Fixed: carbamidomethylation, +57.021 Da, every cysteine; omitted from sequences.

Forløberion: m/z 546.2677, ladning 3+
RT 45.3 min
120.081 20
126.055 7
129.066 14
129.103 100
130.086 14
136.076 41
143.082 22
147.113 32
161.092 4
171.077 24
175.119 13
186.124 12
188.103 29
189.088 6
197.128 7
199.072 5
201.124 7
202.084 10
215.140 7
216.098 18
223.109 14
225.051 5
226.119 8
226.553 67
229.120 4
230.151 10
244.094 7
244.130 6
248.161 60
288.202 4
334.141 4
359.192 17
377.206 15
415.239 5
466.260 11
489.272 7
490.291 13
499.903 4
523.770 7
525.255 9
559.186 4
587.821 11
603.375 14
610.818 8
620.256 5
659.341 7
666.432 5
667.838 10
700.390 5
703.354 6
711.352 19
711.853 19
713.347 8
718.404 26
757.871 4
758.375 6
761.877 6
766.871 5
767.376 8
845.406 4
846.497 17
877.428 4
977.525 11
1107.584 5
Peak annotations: y1 = 147.11; y2 = 248.16; y3 = 377.21; y4 = 490.29; y5 = 603.38; y6 = 718.40; y7 = 846.50; y8 = 977.53; y8++ = 489.27; y10++ = 610.82; y11++ = 667.84; y12++ = 711.35; y13++ = 761.88; b2 = 216.10; y1-H2O = 129.10; y1-NH3 = 130.09; y2-H2O = 230.15; y3-H2O = 359.19; y6-H2O = 700.39; y7-NH3++ = 415.24; b2-NH3 = 199.07; a2 = 188.10; y12++ isotope = 711.85
Proposed sequence: NTSNNEMKDLLETK
How sure: 0.99
Elemental formula: C66H113N19O27S
Backbone bonds with an ion: 12 of 13
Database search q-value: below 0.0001
Species: Fervidobacterium pennivorans
Precursor neutral mass: 1635.781 Da
Peptide ends: one end was not made by the enzyme
Order taken from the database: N5-E6

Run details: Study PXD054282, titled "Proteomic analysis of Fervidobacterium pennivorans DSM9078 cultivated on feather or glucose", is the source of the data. The specimen is from Fervidobacterium pennivorans DSM 9078. Conditions of this sample: strain: DSM 9078; genome: CP003260. The proteins underwent trypsin digestion. Acquisition was done on Orbitrap Exploris 480.